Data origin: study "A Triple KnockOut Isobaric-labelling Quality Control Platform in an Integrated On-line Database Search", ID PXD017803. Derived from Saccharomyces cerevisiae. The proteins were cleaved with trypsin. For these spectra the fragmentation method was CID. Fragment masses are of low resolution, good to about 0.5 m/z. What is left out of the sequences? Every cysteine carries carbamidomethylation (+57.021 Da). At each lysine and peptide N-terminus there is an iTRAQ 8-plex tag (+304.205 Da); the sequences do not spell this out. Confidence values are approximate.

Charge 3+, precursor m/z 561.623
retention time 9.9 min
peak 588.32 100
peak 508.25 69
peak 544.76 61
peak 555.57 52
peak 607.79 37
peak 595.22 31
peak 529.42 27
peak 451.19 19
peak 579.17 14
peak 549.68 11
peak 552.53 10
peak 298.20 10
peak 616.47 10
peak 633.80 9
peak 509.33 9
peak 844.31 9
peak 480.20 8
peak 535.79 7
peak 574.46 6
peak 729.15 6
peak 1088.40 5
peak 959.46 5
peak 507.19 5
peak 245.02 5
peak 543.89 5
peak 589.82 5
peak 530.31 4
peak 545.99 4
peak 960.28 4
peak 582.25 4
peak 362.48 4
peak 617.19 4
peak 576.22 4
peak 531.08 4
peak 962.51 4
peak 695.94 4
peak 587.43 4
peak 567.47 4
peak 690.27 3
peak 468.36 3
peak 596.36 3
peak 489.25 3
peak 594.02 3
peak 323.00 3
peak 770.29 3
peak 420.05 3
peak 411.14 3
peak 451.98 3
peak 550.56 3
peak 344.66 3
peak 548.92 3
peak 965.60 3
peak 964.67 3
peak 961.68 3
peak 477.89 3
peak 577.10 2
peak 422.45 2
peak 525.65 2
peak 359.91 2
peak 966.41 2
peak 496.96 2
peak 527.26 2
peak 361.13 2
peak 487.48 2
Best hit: YNFDDESGK
Certainty: 99%
Alternatives: none
Formula: C60[13C]14H111N17[15N]2O25
Intensity explained: 68%
Bond coverage: 6 of 8
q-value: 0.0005
Protein's organism: Saccharomyces cerevisiae
Neutral mass: 1681.847 Da
Stretches of unproven order: Y1-N2, F3-D4
Labelled peaks:
| m/z | ion |
|---|---|
| 298.20 | y3^2 |
| 451.19 | y1 |
| 480.20 | b5^2 |
| 508.25 | y2 |
| 509.33 | y2 iso1 |
| 544.76 | b6^2 |
| 555.57 | prec-H2O^3 |
| 579.17 | b7-H2O^2 |
| 582.25 | b2 |
| 588.32 | b7^2 |
| 595.22 | y3 |
| 596.36 | y3 iso1 |
| 607.79 | b8-H2O^2 |
| 616.47 | b8^2 |
| 844.31 | b4 |
| 959.46 | b5 |
| 1088.40 | b6 |